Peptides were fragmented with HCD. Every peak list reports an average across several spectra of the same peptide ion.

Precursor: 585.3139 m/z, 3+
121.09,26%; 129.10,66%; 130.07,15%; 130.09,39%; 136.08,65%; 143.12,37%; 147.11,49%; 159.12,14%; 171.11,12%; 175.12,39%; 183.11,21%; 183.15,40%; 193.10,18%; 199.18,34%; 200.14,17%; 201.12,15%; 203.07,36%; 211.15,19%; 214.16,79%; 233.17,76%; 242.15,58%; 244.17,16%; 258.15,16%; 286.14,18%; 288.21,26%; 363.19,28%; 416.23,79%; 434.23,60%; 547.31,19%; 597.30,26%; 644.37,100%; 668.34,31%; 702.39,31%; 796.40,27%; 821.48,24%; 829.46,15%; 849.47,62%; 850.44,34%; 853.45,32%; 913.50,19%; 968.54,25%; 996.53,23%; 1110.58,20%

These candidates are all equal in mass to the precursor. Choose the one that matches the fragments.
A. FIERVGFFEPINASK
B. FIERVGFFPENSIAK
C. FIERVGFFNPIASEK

The peptide is FIERVGFFNPIASEK (C).

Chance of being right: 99%
Fragment assignments:
  129.10 y1-H2O+
  130.07 y2-NH3++
  130.09 y1-NH3+
  147.11 y1+
  183.15 internal-PI-CO
  211.15 internal-PI
  233.17 a2+
  258.15 y2-H2O+
  363.19 y3+
  416.23 y4-H2O+
  434.23 y4+
  547.31 y5+
  644.37 y6+
  702.39 b6+
  821.48 a7+
  849.47 b7+
  968.54 a8+
  996.53 b8+
  1110.58 b9+